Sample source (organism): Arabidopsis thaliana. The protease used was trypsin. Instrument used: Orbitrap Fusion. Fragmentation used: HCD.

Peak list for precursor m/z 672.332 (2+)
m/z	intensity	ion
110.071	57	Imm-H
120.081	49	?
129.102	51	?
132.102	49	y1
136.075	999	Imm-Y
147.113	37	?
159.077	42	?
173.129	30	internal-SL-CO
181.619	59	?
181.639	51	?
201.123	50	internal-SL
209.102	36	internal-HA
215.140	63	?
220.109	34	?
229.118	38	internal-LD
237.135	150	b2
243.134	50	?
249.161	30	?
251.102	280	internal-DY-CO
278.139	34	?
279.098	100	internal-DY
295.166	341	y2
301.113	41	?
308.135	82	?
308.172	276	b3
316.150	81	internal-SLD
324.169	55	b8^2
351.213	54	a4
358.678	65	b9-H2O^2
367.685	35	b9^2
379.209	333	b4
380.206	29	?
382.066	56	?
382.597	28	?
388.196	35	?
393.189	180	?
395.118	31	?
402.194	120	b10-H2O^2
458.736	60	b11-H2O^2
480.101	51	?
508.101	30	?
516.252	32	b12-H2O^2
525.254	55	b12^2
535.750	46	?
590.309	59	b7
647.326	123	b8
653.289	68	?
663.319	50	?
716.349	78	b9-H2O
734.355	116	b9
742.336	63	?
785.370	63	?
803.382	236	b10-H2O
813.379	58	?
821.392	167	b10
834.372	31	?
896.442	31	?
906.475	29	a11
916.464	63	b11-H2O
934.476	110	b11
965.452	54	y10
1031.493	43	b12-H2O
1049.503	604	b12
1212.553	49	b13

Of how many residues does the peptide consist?
Peptide length = 14 residues.

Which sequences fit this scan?
VHAAPGGGSSLDYL (99%)

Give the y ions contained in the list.
y1, y2 and y10.